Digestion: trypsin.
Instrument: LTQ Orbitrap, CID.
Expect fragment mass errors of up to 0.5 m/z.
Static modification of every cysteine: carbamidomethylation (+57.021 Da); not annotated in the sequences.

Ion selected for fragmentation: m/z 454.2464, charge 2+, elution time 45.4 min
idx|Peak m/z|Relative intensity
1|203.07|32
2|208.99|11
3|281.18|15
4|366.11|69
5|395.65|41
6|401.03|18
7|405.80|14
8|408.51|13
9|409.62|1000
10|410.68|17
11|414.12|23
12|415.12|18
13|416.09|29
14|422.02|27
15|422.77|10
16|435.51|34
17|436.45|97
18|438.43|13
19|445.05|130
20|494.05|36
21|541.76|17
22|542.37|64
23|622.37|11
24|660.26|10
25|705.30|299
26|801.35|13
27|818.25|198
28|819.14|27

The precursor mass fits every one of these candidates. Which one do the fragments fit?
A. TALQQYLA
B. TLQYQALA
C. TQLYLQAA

A fits best. Count the b and y ions that match: 8 for A, 3 for B and 1 for C.

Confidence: 0.99
Assigned peaks: 705.30 [b6] | 818.25 [b7] | 445.05 [parent-H2O^2+] | 366.11 [y3] | 542.37 [b5] | 494.05 [y4] | 203.07 [y2] | 819.14 [b7 13C] | 414.12 [b4]